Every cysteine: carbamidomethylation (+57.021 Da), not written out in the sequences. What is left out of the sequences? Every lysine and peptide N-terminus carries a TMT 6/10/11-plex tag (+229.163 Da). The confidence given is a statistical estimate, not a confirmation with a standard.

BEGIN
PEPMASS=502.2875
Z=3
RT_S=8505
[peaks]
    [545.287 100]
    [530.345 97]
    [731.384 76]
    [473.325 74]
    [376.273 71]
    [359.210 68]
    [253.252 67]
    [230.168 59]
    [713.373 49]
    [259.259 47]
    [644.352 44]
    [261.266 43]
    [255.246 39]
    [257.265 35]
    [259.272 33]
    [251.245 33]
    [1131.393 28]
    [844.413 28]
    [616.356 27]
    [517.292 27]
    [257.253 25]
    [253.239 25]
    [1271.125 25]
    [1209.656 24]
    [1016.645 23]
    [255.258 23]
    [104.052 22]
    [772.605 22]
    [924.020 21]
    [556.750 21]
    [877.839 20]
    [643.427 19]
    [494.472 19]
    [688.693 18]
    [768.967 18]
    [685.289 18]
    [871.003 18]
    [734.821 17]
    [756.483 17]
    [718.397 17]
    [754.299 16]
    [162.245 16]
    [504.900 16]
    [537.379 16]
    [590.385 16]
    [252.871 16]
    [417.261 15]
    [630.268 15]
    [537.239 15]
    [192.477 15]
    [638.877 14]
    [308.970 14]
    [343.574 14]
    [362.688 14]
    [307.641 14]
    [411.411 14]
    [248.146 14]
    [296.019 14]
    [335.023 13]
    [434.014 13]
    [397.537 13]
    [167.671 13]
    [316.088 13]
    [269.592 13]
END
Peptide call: EWVSMLGPK - 99%
Modified residues: only the fixed ones | Molecular formula: C64[13C]8H115N13[15N]2O17S | Monoisotopic mass: 1503.8525 Da | Error: -7.9 ppm | Matched intensity: 42% | Backbone bonds with an ion: 8 of 8 | Protein: DNA replication licensing factor MCM2 (MGAL_10B053818, A0A8B6EC17) | Organism: Mytilus galloprovincialis | Precursor neutral mass: 1503.841 Da | Order taken from the database: none
What each peak is: 376.273 [y1], 473.325 [y2], 530.345 [y3], 643.427 [y4], 359.210 [b1], 545.287 [b2], 644.352 [b3], 731.384 [b4], 713.373 [b4-H2O], 844.413 [b5-H2O], 517.292 [a2], 616.356 [a3], 104.052 [imm(M)], 230.168 [tag ion]

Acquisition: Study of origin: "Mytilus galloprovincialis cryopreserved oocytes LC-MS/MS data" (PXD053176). The sample under study is from Mytilus galloprovincialis. Sample conditions: material: oocytes; multiplexed conditions: seawater control, DMSO 1.5 M, ethylene glycol 1.5 M, each cryoprotectant with flash freezing or monitored slow freezing; fraction: 7. Cleavage enzyme: trypsin. Acquired on LTQ Orbitrap Elite.